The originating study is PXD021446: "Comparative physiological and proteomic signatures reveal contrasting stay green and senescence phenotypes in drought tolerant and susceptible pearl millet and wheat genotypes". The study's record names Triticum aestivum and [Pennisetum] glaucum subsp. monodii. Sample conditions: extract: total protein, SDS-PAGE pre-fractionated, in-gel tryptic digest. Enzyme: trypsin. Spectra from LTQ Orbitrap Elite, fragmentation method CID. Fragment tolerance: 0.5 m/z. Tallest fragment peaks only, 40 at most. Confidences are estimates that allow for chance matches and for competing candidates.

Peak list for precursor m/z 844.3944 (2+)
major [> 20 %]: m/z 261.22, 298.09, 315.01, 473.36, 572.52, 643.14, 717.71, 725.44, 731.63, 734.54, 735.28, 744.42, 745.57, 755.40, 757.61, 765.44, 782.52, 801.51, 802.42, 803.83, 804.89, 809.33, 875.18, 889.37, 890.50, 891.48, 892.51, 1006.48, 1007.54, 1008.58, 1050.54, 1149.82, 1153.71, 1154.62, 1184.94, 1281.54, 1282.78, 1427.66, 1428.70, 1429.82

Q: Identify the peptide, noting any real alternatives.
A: GYWQFDM(+15.99)GDVLVGGK - near certain, 99%

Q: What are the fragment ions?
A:
mz,ion
1153.71,y11
1006.48,y10
1427.66,b12
734.54,y13^2
261.22,y3
1154.62,y11+i
1428.70,b12+i
744.42,y8
1007.54,y10+i
1281.54,y12
725.44,y13-18^2
891.48,y9
572.52,y6
473.36,y5

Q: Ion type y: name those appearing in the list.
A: y3, y5, y6, y8, y9, y10, y11, y12 and y13.

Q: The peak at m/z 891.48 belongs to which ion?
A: The peak at m/z 891.48 belongs to y9, i.e. the last 9 residues (MGDVLVGGK), charge 1+.

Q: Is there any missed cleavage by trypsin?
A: None.